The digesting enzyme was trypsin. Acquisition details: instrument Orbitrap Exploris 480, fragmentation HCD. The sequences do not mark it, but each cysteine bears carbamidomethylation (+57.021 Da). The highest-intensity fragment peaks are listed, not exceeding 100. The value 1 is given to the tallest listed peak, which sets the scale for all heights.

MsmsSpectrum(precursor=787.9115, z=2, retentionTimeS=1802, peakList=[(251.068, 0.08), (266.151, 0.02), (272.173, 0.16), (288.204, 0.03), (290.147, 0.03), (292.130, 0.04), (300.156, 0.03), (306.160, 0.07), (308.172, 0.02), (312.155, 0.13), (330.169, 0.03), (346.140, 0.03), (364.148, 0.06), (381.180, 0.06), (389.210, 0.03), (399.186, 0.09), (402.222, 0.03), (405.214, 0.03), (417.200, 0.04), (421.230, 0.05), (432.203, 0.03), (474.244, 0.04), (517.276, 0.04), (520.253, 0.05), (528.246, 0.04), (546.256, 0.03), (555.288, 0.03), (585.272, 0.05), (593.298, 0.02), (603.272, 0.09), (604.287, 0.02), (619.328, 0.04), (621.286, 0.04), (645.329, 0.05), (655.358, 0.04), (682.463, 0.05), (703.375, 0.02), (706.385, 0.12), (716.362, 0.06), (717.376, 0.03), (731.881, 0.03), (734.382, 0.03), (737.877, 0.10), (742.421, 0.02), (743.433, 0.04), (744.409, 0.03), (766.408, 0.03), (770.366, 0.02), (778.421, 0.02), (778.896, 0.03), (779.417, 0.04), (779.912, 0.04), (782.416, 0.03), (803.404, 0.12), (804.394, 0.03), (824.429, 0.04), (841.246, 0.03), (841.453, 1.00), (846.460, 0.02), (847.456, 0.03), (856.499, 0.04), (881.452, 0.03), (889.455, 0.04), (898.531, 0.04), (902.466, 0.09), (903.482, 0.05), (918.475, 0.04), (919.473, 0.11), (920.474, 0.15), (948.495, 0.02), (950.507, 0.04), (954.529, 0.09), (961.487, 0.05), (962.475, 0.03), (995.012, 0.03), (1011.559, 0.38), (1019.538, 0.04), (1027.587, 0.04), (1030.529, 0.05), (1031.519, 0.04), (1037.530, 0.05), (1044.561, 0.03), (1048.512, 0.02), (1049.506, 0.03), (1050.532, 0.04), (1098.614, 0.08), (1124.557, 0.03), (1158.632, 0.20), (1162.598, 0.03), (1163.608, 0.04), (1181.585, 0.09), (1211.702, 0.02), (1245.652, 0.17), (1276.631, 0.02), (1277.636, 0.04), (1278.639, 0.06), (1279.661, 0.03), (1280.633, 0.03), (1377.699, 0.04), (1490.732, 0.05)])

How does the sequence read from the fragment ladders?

In neutral form, the 2+ precursor at m/z 787.9115 has a mass of 1573.808 Da.

Stepping through the y ions from the C-terminus, beginning from water plus a proton (19.018):
y2 290.147: +271.129 = maybe D + R; order not shown
y3 389.210: +99.063 = V
y4 517.276: +128.066 = Q
y5 645.329: +128.053 = Q
y6 744.409: +99.080 = V
y7 841.453: +97.044 = P
y8 954.529: +113.076 = L/I
y9 1011.559: +57.030 = G
y10 1158.632: +147.073 = F
y11 1245.652: +87.020 = S
From the last y ion to the whole peptide (MH+): 329.16 = an open gap

Take a proton (1.007) as the start and read the b series from the N-terminus:
b ion 330.169: +329.162 = an open gap
b ion 417.200: +87.031 = S
b ion 621.286: +204.086 = maybe F + G; order not shown
b ion 734.382: +113.096 = L/I

Sequence with mass gaps: <329.162>SFGLPVQQV<271.129>. Read L as L or I.

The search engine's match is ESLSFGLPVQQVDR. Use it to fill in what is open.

ESL weighs 329.159, for the gap of 329.162.
DR weighs 271.128, for the gap of 271.129.
Whole peptide: calculated 1573.810 Da, measured 1573.808.

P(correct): 99%
Interpreted peaks:
- 290.147: y2
- 292.130: SFG internal
- 312.155: b3-H2O
- 330.169: b3
- 389.210: y3
- 399.186: b4-H2O
- 405.214: LSFG internal
- 417.200: b4
- 421.230: y7++
- 517.276: y4
- 546.256: b5-H2O
- 603.272: b6-H2O
- 621.286: b6
- 645.329: y5
- 716.362: b7-H2O
- 734.382: b7
- 744.409: y6
- 778.896: prec-H2O++
- 824.429: y7-NH3
- 841.453: y7
- 954.529: y8
- 1011.559: y9
- 1158.632: y10
- 1245.652: y11
Likely interfering peptide: AHVVADLPFMSYQVSNQEAVR (3+, m/z 787.72): b3 308.172, b7 706.385, y7 803.404, y8 902.466, b9 950.507, y9 1030.529